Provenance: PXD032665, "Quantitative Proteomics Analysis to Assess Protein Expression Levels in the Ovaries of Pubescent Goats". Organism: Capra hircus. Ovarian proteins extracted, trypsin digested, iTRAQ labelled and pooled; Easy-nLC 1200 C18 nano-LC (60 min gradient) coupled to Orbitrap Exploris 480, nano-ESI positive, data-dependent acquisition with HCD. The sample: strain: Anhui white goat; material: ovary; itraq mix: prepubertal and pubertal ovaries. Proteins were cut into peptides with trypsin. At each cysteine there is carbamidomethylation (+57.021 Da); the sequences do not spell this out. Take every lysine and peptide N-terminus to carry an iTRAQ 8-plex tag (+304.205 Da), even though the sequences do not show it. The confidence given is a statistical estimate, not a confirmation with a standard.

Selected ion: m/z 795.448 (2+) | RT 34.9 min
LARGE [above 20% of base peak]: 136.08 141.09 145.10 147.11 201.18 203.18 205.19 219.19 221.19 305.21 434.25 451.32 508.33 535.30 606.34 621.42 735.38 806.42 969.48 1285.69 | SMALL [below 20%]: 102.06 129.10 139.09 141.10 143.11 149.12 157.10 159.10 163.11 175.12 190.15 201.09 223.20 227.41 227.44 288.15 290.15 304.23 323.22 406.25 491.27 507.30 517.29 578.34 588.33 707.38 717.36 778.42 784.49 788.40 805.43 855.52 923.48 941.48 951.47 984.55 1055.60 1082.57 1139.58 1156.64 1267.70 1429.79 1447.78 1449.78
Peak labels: 451.32 (y1), 508.33 (y2), 621.42 (y3), 784.49 (y4), 855.52 (y5), 984.55 (y6), 1055.60 (y7), 1156.64 (y8), 434.25 (b1), 535.30 (b2), 606.34 (b3), 735.38 (b4), 806.42 (b5), 969.48 (b6), 1082.57 (b7), 1139.58 (b8), 517.29 (b2-H2O), 588.33 (b3-H2O), 717.36 (b4-H2O), 788.40 (b5-H2O), 951.47 (b6-H2O), 406.25 (a1), 507.30 (a2), 578.34 (a3), 707.38 (a4), 778.42 (a5), 941.48 (a6), 102.06 (E immonium), 136.08 (Y immonium)
Suggested sequence: ETAEAYLGK
P(correct): 0.99
Modified residues: only the fixed ones
Protein match: Endoplasmic reticulum chaperone BIP (HSPA5, A0A8C2RB60)
Protein positions: 156-164
Stretches of unproven order: none